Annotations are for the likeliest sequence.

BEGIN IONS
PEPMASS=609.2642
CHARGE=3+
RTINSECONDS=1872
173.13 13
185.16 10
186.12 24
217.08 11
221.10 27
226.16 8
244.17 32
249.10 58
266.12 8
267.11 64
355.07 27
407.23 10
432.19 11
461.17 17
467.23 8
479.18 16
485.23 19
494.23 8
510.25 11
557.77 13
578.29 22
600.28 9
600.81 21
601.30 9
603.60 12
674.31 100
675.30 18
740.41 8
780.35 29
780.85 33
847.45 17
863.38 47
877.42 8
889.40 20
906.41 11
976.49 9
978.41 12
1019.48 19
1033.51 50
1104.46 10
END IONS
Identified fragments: 226.16 y2-H2O+; 244.17 y2+; 249.10 b2-H2O+; 267.11 b2+; 407.23 y3+; 432.19 y7++; 461.17 b4-H2O+; 479.18 b4+; 485.23 internal PGSKD; 603.60 parent-NH3+++; 674.31 y12++; 780.35 y14++; 780.85 y14++ iso1; 863.38 y7+; 978.41 y8+
Hits:
- EHPDPGSKDPEDDYPK | 0.90
Modified residues: none; Molecular formula: C78H112N20O31; Precursor error: -5.2 ppm; Cleavages seen: 6 of 15; Neutral mass: 1824.771 Da; Residues the ladder does not order: E1-H2, P3-D4, P5-K8, P10-D13, P15-K16

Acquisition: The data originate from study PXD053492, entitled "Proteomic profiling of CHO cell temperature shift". Material from Cricetulus griseus was analysed. Recorded for this sample: strain: CHO-K1 (monoclonal antibody producing); material: cells; medium: SFM-II; treatment: 37 °C (no shift). Digestion enzyme: trypsin. Fragmentation: HCD; instrument: Orbitrap Eclipse.